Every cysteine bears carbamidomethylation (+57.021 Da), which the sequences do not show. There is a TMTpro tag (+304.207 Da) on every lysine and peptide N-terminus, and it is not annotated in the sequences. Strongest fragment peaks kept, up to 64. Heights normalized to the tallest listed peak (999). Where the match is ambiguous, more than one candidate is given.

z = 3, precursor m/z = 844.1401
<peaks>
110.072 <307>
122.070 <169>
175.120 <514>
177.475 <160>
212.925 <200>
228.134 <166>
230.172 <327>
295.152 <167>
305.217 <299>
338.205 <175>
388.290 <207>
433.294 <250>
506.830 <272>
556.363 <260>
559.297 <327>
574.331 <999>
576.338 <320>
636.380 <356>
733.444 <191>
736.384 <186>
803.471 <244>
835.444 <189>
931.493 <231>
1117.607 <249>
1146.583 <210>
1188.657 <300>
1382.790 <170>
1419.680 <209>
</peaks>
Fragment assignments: y1 (175.120) | y5 (574.331) | y8 (931.493) | y10 (1146.583) | b2++ (433.294) | b3++ (506.830) | b4++ (556.363) | b5++ (636.380) | internal-IN (228.134) | whole tag (305.217)
Proposed peptides: {"KQFVCINTLEDTQAVR": "near certain"}
Precursor mass error: +4.5 ppm | Share of listed intensity explained: 46% | Protein match: WD repeat-containing protein 47 (Wdr47, Q8CGF6) | Species: Mus musculus | Measured neutral mass: 2529.398 Da | Order not fixed by the main ion series: K1-Q2, N7-T8, L9-D11, T12-V15

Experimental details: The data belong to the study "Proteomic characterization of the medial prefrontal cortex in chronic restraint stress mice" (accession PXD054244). This one is from Mus musculus. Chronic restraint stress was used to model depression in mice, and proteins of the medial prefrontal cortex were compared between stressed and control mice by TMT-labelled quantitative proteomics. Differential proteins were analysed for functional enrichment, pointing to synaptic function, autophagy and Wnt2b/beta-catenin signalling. Enzyme: trypsin. The instrument used was Orbitrap Fusion Lumos.